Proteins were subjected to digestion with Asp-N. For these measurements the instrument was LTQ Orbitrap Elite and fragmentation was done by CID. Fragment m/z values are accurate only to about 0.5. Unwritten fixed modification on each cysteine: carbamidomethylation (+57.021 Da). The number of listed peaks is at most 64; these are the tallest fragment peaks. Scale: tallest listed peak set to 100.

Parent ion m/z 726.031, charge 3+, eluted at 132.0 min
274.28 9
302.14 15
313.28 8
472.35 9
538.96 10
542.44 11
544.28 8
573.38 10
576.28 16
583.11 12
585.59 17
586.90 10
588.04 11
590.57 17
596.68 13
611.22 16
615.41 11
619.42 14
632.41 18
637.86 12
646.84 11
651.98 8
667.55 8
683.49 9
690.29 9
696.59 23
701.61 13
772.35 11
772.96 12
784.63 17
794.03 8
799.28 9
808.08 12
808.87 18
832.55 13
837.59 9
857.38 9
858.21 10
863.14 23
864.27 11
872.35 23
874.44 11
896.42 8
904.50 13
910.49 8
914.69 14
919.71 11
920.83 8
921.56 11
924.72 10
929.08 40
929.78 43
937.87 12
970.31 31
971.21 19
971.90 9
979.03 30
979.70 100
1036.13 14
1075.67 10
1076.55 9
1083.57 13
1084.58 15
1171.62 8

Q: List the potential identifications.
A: DWNQAIELLSSSLEKLENS (confidence 99%)

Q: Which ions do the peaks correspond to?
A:
  302.14 b2
  542.44 b9^2
  544.28 b4
  615.41 b5
  794.03 b14^2
  832.55 y7
  857.38 b7
  858.21 b15^2
  914.69 b16^2
  929.08 y17-H2O^2
  937.87 y17^2
  970.31 b8 or b17-H2O^2
  979.03 b17^2
  1036.13 b18^2
  1083.57 b9

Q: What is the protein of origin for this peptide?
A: Signal recognition particle subunit srp72 (srp72, O59787), residues 155 to 173.

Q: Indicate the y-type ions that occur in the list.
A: y7 and y17.

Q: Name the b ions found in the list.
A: b2, b4, b5, b7, b9, b14, b15, b16, b17 and b18.